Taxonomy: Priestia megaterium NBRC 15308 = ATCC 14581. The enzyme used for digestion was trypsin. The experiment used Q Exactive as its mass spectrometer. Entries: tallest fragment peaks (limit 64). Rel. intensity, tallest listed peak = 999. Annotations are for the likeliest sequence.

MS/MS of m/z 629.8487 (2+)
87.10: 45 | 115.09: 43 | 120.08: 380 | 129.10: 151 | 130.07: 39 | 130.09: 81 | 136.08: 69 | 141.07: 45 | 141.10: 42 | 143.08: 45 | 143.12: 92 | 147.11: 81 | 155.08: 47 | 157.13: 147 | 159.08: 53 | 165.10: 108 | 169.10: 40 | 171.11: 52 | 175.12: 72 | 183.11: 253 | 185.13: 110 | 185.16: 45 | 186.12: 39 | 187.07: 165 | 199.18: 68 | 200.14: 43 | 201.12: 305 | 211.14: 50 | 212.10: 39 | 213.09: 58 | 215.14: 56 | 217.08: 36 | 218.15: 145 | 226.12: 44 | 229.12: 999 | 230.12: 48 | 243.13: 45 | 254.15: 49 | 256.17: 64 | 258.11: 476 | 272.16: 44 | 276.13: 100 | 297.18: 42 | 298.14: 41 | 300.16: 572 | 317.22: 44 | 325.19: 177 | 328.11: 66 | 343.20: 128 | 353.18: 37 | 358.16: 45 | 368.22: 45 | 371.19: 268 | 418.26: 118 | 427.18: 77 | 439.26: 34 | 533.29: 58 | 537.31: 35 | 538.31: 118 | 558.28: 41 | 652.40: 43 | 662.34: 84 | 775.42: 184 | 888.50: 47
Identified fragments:
  147.11 y1 +K
  218.15 y2 +A
  317.22 y3 +V
  418.26 y4 +T
  533.29 y5 +D
  662.34 y6 +E
  775.42 y7 +I
  888.50 y8 +I
  229.12 b2 +ID
  300.16 b3 +A
  371.19 b4 +A
  129.10 y1-H2O
  130.09 y1-NH3
  200.14 y2-H2O
  353.18 b4-H2O
  201.12 a2
  272.16 a3
  343.20 a4
  115.09 internal AA-CO
  143.08 internal AA
  143.12 internal VA-CO
  157.13 internal AI-CO
  159.08 internal DA-CO
  171.11 internal VA
  185.13 internal AI
  187.07 internal DA
  215.14 internal IE-CO
  217.08 internal DT
  243.13 internal IE
  256.17 internal AAI
  258.11 internal DAA
  358.16 internal IED
Top candidate: IDAAIIEDTVAK
Chance of being right: 99%
PTMs: none; Chemical formula: C55H95N13O20; Monoisotopic mass: 1257.6816 Da; Cleavages seen: 10 of 11; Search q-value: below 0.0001; Measured neutral mass: 1257.683 Da; Residues whose order the peaks leave open: I1-D2